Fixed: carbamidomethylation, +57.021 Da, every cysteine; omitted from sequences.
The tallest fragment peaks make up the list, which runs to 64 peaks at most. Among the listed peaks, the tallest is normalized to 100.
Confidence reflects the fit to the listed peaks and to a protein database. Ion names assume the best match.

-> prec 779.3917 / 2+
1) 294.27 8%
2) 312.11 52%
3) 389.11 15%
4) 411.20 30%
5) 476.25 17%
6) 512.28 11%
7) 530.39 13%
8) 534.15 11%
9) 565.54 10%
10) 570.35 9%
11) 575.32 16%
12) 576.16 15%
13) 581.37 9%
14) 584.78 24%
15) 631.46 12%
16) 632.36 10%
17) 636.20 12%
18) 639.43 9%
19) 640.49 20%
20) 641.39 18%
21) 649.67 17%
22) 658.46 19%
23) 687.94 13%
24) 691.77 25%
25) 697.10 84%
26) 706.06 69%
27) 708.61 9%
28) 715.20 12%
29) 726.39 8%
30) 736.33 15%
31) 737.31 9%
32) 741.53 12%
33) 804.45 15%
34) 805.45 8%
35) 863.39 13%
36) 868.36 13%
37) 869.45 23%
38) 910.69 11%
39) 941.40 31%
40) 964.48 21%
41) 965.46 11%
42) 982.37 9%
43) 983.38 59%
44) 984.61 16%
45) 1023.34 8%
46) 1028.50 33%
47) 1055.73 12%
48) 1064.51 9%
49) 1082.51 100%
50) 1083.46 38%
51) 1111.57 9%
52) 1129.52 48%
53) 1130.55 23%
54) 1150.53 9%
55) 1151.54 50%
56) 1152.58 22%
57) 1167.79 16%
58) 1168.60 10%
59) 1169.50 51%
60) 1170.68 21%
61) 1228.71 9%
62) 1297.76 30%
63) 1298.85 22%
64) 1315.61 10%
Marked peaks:
312.11,b3-H2O
389.11,y3
411.20,b4-H2O
476.25,y4
512.28,b5-H2O
530.39,b5
565.54,y10^2+
575.32,y5
658.46,y12^2+
706.06,b13^2+ or y13-H2O^2+
726.39,a7
736.33,b7-H2O
737.31,b7-H2O iso1
804.45,y7
805.45,y7 iso1
868.36,b8
941.40,y8
983.38,b9
1028.50,y9
1064.51,b10-H2O
1082.51,b10
1083.46,b10 iso1
1129.52,y10
1130.55,y10 iso1
1151.54,b11-H2O
1152.58,b11-H2O iso1
1169.50,b11
1170.68,b11 iso1
1228.71,y11
1297.76,b12
1298.85,b12 iso1
1315.61,y12
Proposed peptide: (ac)-SISVTSHNDVSKLE [99%]
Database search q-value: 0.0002
Neutral mass: 1556.769 Da
Stretches of unproven order: S1-I2, L13-E14

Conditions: Source species: Schizosaccharomyces pombe OY26. Conditions of this sample: strain: oy26; material: whole cell lysate; extract: in-gel digest with GluC. Proteins were digested with Glu-C. MS/MS on LTQ Orbitrap Elite, fragmentation by CID. Expect fragment mass errors of up to 0.5 m/z.